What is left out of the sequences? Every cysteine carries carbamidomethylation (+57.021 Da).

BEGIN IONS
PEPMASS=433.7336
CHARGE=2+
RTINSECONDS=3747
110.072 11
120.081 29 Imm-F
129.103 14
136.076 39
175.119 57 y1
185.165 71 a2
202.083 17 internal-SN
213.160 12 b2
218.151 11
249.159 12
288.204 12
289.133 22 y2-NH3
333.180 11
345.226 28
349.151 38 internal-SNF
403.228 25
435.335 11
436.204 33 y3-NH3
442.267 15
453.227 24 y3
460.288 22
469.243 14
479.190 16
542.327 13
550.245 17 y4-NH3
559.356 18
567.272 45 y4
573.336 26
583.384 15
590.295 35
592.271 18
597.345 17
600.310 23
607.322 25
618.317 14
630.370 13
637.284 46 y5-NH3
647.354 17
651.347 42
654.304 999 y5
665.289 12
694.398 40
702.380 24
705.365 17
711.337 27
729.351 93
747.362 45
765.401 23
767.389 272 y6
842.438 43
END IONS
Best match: VISNFMR (99%)
Molecular formula: C38H63N11O10S
Explained intensity: 67%
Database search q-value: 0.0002
Measured neutral mass: 865.453 Da

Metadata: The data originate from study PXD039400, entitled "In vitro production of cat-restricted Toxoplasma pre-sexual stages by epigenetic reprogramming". The study covers Homo sapiens and Toxoplasma gondii RH. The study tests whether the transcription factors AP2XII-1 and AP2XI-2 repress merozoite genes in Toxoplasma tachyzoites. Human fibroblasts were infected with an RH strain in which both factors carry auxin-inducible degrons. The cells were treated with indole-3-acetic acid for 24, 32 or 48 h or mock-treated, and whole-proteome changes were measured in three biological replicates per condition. Sample conditions: strain: RH AP2XII-1 mAID / AP2XI-2 mAID; material: infected human foreskin fibroblast cells; genotype: AP2XII-1 and AP2XI-2 conditional double knockdown (auxin-inducible degron); treatment: indole-3-acetic acid (AP2 depletion); time: 48 h; medium: DMEM with 10% fetal bovine serum. Digestion: trypsin. The data come from Q Exactive HF.